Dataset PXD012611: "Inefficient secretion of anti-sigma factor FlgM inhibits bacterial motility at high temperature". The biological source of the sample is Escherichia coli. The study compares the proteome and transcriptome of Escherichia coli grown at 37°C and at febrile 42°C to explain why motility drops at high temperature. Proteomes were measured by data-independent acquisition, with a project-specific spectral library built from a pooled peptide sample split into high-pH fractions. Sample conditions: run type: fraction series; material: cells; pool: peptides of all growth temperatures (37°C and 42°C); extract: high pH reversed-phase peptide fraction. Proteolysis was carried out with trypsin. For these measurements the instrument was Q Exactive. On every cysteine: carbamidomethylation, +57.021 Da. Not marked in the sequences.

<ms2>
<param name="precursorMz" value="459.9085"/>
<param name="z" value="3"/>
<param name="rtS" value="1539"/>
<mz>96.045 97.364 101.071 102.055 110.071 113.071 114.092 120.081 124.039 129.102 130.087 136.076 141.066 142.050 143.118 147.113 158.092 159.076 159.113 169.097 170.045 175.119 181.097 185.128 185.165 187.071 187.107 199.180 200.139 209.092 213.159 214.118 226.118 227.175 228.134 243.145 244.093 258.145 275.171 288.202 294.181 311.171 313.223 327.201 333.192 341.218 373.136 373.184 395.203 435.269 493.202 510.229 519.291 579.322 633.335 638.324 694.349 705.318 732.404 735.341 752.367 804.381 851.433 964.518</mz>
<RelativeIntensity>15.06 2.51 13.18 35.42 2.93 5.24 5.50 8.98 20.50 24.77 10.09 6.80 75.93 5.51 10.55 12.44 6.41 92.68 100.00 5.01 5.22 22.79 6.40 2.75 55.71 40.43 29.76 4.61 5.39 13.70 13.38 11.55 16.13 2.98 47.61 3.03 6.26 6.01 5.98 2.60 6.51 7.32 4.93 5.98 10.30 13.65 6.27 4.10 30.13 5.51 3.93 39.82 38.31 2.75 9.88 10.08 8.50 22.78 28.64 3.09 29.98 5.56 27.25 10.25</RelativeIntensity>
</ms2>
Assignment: GEGGILVNKN(deam)GYR (firm)
Calculated monoisotopic mass: 1376.7048 Da | Precursor error: -0.8 ppm | Share of listed intensity explained: 39% | Cleavages seen: 9 of 12 | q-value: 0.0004 | Organism: Escherichia coli | Neutral mass: 1376.704 Da | Order not shown by the fragments: G1-E2, G4-I5, G11-Y12
Matched peaks: y1 (175.119) | y3 (395.203) | y4 (510.229) | y5 (638.324) | y6 (752.367) | y7 (851.433) | y8 (964.518) | b2 (187.071) | b3 (244.093) | y1-NH3 (158.092) | y4-NH3 (493.202) | y6-NH3 (735.341) | a2 (159.076) | int. GGI (228.134) | int. LVN (327.201) | int. GGIL (341.218) | immonium E (102.055) | immonium Y (136.076)